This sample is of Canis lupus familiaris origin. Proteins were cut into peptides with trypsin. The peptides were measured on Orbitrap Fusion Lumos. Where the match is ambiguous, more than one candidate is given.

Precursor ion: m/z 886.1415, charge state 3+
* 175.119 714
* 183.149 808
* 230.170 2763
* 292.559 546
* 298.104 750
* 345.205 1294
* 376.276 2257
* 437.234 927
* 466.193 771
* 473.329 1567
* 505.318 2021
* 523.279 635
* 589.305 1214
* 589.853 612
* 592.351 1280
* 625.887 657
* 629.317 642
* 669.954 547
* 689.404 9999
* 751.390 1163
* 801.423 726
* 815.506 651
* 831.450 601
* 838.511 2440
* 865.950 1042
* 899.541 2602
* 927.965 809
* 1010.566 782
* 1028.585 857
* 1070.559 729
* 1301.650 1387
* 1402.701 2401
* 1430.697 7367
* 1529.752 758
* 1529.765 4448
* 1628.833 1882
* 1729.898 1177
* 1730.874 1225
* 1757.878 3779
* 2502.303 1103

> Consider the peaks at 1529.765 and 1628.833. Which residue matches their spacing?
The step is 99.068; valine (V) has residue mass 99.068 and matches it.

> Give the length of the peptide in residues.
19 residues.

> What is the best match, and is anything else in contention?
[+229.1629]-TEEQRAEVEEVVEPLPSEK[+229.1629]
Probability correct: 99%

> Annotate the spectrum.
689.404 (y4); 1430.697 (b10); 1529.765 (b11); 1757.878 (b13); 230.170 (whole tag); 899.541 (y6); 1402.701 (a10); 376.276 (y1); 505.318 (y2); 1628.833 (b12); 1301.650 (b9); 345.205 (y4^2); 592.351 (y3); 589.305 (b3); 437.234 (b5^2); 1028.585 (y7); 927.965 (b14^2); 1010.566 (y7-H2O)